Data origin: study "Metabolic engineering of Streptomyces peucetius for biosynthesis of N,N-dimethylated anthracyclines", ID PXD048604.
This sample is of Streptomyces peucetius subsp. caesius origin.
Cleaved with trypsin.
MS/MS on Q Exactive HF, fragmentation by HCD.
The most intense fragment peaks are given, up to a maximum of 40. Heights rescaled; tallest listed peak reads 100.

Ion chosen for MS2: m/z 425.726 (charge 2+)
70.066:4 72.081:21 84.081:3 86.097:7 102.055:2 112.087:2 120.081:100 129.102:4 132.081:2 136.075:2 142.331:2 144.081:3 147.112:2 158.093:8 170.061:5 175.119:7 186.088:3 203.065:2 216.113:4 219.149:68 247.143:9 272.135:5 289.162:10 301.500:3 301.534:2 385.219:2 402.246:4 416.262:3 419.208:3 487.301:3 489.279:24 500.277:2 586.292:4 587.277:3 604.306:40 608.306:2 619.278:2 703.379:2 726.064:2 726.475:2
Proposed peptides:
1. FVDSLGGR (99%)
Mods: none
Molecular formula: C37H59N11O12
Calculated monoisotopic mass: 849.4345 Da
Share of listed intensity explained: 84%
Protein: Valine dehydrogenase (OGH68_17450, A0ABY6IAU2)
Organism: Streptomyces peucetius
Residues whose order the peaks leave open: none
Identified fragments:
* 120.081 = Imm-F
* 219.149 = a2
* 604.306 = y6
* 489.279 = y5
* 72.081 = Imm-V
* 289.162 = y3
* 247.143 = b2
* 158.093 = y1-NH3
* 175.119 = y1
* 86.097 = Imm-L/I
* 272.135 = y3-NH3
* 402.246 = y4
* 586.292 = y6-H2O
* 587.277 = y6-NH3
* 703.379 = y7
* 203.065 = internal DS
* 385.219 = y4-NH3
* 112.087 = Imm-R-NH3